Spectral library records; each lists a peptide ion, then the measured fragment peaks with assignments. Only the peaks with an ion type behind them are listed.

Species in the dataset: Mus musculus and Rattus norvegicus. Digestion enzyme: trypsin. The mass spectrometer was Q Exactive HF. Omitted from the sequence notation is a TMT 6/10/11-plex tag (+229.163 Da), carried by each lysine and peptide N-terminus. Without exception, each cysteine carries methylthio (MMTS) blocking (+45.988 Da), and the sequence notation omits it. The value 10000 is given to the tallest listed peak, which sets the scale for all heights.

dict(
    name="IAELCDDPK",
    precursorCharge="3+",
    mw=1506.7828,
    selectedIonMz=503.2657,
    mass_to_charge=np.array([230.169,237.035,237.166,265.030,315.257,343.252,376.273,380.055,386.294,414.288,473.325,515.338,543.331,588.352,628.419,638.402,656.414,703.377,805.409,920.436,1035.461]),
    h=np.array([6724,259,4358,687,2229,3684,6299,446,605,4072,10000,1761,8657,455,565,363,4563,475,526,727,1023]),
    label=["intact tag","int. CD-CO","y2++","int. CD","a1","b1","y1","int. CDD","a2","b2","y2","a3","b3","y3","a4","b4-H2O","b4","y4","b5","b6","b7"]
)
Confidence in the match: 99%

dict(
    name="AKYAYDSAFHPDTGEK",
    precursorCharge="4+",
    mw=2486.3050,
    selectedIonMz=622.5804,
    mass_to_charge=np.array([110.071,120.080,136.075,185.091,213.086,230.169,301.206,376.273,429.228,438.235,446.783,562.337,585.829,629.344,663.383,664.863,738.396,778.406,806.927,875.462,1475.787]),
    h=np.array([9800,2964,757,752,1469,10000,1486,5303,844,2004,1102,2090,4392,2308,2749,4612,5034,2084,1070,3726,1052]),
    label=["imm H","imm F","imm Y","int. PD-CO","int. PD","intact tag","b1","y1","y6-H2O++","y6++","b4++","y3","b6++","b7++","y4","b8++","b9++","y5","b10++","y6","b9"]
)
Confidence in the match: 99%

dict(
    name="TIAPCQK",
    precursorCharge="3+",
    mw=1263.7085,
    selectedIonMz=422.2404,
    mass_to_charge=np.array([219.061,230.169,244.156,247.055,303.221,331.216,367.179,375.112,375.693,376.273,416.304,426.289,444.299,486.321,487.305,487.341,504.331,515.336,636.301,653.327,750.378,761.382]),
    h=np.array([876,4160,295,390,1794,5088,215,233,416,4412,1697,668,5522,323,1764,1049,3000,10000,698,2573,346,334]),
    label=["int. PC-CO","intact tag","y2-NH3++","int. PC","a1","b1","y4-NH3++","int. PCQ","y4++","y1","a2","b2-H2O","b2","y2-H2O","y2-NH3","a3","y2","b3","y3-NH3","y3","y4","b5"]
)
Confidence in the match: 99%

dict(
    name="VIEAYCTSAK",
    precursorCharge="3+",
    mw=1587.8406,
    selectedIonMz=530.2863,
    mass_to_charge=np.array([136.075,230.169,301.242,329.236,376.273,414.325,442.320,447.310,516.331,534.342,543.367,571.362,614.403,635.389,642.399,777.462,784.386,805.461,954.458]),
    h=np.array([9902,8008,2476,5088,6001,597,3682,5737,369,5054,1124,7393,770,2284,10000,814,834,4167,714]),
    label=["imm Y","intact tag","a1","b1","y1","a2","b2","y2","y3-H2O","y3","a3","b3","a4","y4","b4","a5","y5","b5","b6"]
)
Confidence in the match: 99%

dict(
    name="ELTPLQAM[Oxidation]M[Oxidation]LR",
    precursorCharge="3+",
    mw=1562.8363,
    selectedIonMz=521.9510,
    mass_to_charge=np.array([175.118,230.169,331.216,359.211,410.237,444.299,472.294,518.273,545.347,555.331,573.342,589.310,653.307,717.368,781.365,783.475]),
    h=np.array([2960,6660,2444,7754,3166,1114,4622,1177,985,5813,10000,2536,1669,2924,1147,1676]),
    label=["y1","intact tag","a1","b1","int. PLQA","a2","b2","y4-CH4SO","a3","b3-H2O","b3","y5-CH4SO","y5","y6-CH4SO","y6","b5"]
)
Confidence in the match: 99%